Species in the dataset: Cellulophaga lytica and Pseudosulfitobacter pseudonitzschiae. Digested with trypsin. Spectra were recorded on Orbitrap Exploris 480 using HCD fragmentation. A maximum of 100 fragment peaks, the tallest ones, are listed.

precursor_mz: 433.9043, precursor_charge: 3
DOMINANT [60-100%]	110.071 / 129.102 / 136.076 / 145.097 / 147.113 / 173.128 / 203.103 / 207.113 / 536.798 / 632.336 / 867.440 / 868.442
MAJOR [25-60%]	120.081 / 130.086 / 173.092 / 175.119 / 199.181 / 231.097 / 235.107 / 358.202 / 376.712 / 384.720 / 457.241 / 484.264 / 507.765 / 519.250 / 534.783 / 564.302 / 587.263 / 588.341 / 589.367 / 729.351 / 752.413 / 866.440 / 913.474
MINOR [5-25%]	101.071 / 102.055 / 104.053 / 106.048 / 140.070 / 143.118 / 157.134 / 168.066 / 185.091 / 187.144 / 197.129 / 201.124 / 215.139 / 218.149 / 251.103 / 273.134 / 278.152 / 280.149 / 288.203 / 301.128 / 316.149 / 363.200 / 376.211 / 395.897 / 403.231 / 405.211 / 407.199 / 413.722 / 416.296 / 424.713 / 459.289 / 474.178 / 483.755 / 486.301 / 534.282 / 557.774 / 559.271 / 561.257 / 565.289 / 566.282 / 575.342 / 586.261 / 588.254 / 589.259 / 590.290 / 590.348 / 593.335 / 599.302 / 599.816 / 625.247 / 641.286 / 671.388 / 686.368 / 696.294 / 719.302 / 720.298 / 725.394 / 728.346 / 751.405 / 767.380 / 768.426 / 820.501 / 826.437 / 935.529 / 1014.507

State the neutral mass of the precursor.
A neutral mass of 1298.691 Da follows from (m/z − 1.00728) × 3.

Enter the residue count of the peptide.
It contains 13 residues.

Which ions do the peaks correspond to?
147.113 -> y1; 218.149 -> y2; 459.289 -> y5; 588.341 -> y6; 725.394 -> y7; 363.200 -> y7^2; 826.437 -> y8; 413.722 -> y8^2; 913.474 -> y9; 457.241 -> y9^2; 1014.507 -> y10; 507.765 -> y10^2; 564.302 -> y11^2; 599.816 -> y12^2; 173.092 -> b2; 129.102 -> y1-H2O; 130.086 -> y1-NH3; 201.124 -> y2-NH3; 405.211 -> y8-NH3^2; 145.097 -> a2; 102.055 -> immonium E; 110.071 -> immonium H

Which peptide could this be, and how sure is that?
- TALTSTHEALGAK, confident, 99%

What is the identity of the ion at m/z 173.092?
The identity of the m/z 173.092 peak is b2: the first 2 residues (TA), charge 1+.